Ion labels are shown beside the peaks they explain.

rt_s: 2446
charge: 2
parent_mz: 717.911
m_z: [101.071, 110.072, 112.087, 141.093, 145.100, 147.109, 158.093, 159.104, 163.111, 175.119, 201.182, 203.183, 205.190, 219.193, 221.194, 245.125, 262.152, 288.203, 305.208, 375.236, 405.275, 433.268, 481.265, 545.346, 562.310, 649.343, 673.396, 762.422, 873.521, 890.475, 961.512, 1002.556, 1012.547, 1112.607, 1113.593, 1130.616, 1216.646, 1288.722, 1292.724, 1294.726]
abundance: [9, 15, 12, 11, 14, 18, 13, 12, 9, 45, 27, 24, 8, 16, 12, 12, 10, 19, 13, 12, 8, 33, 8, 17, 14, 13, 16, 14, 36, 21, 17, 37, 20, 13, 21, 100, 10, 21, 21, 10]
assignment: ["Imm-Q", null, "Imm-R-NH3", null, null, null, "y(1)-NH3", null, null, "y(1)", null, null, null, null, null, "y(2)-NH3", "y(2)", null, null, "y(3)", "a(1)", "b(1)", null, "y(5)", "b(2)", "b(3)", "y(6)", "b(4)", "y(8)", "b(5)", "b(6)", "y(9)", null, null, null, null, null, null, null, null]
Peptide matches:
- [iTRAQ8plex]-QESLQAVLSR, very high
Chemical formula: C54[13C]7H107N18[15N]O20
Intensity explained: 44%
Cleavages seen: 9 of 9
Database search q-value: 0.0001
Neutral mass: 1433.807 Da

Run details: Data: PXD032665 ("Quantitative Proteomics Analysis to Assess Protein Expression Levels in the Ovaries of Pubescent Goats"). The specimen is from Capra hircus. Sample conditions: strain: Anhui white goat; material: ovary; itraq mix: prepubertal and pubertal ovaries. The digesting enzyme was trypsin. Measurements were performed with Q Exactive HF as the instrument.